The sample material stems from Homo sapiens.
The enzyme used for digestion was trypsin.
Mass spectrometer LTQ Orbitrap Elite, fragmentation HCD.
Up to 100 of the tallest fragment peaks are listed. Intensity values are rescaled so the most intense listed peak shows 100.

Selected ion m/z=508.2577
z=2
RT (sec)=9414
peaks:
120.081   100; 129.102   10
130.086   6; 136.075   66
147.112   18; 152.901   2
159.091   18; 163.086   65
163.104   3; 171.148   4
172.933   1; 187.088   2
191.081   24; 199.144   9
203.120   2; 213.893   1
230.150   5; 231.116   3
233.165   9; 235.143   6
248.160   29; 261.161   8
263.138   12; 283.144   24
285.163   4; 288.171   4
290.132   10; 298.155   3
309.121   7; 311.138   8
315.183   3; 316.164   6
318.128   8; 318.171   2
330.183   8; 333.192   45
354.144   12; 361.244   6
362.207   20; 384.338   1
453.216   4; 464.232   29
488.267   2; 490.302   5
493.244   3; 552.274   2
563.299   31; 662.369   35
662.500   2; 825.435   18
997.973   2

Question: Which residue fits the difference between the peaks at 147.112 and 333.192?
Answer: The interval measures 186.080 and matches tryptophan (W), residue mass 186.079.

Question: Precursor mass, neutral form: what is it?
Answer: 1014.501 Da = 2 × (m/z − 1.00728).

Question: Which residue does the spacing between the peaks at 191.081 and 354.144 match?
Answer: The gap amounts to 163.063; the matching residue is tyrosine (Y) at residue mass 163.063.

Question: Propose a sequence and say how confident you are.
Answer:
* (carb)-FYVVMWK, probability 90%

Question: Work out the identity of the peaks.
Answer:
y1	147.112
y2	333.192
y3	464.232
y4	563.299
y5	662.369
y6	825.435
b1	191.081
b2	354.144
b3	453.216
b4	552.274
y1-H2O	129.102
y1-NH3	130.086
y2-H2O	315.183
y2-NH3	316.164
a1	163.086
int(VV-CO)	171.148
int(VV)	199.144
int(VM-CO)	203.120
int(VM)	231.116
int(YV-CO)	235.143
int(YV)	263.138
int(MW-CO)	290.132
int(MW)	318.128
int(VVM)	330.183
int(YVV)	362.207
int(YVVM)	493.244
Imm-F	120.081
Imm-Y	136.075
Imm-W	159.091

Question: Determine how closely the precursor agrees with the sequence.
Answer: The calculated m/z equals 508.2571; accordingly, the error equals +1.1 ppm.

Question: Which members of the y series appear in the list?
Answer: y1, y2, y3, y4, y5 and y6.

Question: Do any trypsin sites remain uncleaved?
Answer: No, none.

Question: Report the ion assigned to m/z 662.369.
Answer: The ion y5 gives the peak at m/z 662.369; it corresponds to the last 5 residues (VVMWK), charge 1+.